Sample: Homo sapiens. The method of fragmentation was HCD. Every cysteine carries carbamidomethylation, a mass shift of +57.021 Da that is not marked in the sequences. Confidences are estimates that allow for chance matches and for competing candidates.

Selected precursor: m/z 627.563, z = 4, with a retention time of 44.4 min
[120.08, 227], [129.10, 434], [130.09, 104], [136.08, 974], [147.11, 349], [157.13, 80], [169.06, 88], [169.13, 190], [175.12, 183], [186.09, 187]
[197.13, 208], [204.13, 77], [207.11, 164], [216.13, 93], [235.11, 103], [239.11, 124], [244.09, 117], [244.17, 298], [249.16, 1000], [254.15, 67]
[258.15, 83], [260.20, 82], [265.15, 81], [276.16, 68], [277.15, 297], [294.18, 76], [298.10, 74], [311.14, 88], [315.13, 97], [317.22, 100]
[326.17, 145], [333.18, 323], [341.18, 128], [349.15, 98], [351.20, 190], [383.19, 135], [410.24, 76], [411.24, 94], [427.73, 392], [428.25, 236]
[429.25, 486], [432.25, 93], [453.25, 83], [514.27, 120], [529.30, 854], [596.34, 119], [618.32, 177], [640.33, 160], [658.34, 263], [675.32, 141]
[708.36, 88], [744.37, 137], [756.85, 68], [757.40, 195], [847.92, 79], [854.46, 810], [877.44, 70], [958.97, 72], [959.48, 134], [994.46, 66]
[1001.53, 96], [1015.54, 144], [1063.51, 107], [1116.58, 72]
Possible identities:
- LYANEGESKKEQEFPVEPVGEK, 0.99
PTMs: none
Elemental formula: C111H171N27O39
Monoisotopic mass: 2506.2227 Da
Backbone bonds with an ion: 9 of 21
Observed mass: 2506.223 Da
Ions assigned: 120.08 [Imm-F]; 129.10 [y1-H2O]; 130.09 [y1-NH3]; 136.08 [Imm-Y]; 147.11 [y1]; 169.13 [int(PV-CO)]; 186.09 [int(AN)]; 197.13 [int(PV)]; 207.11 [int(YA-CO)]; 216.13 [int(SK)]; 235.11 [int(YA)]; 244.09 [int(NE)]; 249.16 [a2]; 254.15 [int(PVG)]; 258.15 [y2-H2O]; 265.15 [y5++]; 276.16 [y2]; 277.15 [b2]; 315.13 [int(ANE)]; 326.17 [int(PVE)]; 333.18 [y3]; 349.15 [int(YAN)]; 383.19 [int(EPVG)]; 427.73 [y8++]; 432.25 [y4]; 529.30 [y5]; 640.33 [y6-H2O]; 658.34 [y6]; 744.37 [y20+++]; 854.46 [y8]; 1001.53 [y9]